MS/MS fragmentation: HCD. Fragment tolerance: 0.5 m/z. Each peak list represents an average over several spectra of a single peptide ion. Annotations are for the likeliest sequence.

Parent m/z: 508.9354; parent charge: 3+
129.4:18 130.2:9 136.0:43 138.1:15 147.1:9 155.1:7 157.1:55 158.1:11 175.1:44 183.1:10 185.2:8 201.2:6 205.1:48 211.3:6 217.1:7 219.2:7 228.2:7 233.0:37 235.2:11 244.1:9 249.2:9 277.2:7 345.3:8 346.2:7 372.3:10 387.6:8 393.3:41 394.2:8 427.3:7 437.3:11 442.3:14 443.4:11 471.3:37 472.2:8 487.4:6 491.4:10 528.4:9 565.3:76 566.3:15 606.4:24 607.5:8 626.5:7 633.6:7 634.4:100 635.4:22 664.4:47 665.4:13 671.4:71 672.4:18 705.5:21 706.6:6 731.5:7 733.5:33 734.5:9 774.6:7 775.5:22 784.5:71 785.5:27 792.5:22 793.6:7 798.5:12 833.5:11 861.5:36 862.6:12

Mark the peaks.
157.1,y1-H2O
175.1,y1
372.3,b3
393.3,y3
394.2,y3 13C
437.3,y8-H2O²⁺
471.3,b4
472.2,b4 13C
565.3,y5
566.3,y5 13C
606.4,a5
634.4,b5
635.4,b5 13C
664.4,y6
665.4,y6 13C
733.5,b6
734.5,b6 13C
775.5,y7-NH3
792.5,y7
793.6,y7 13C
861.5,b7
862.6,b7 13C

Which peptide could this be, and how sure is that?
RNTVYVQVGDAFR - very high

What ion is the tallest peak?
The signal at m/z 634.4 is annotated b5: the first 5 residues (RNTVY), charge 1+.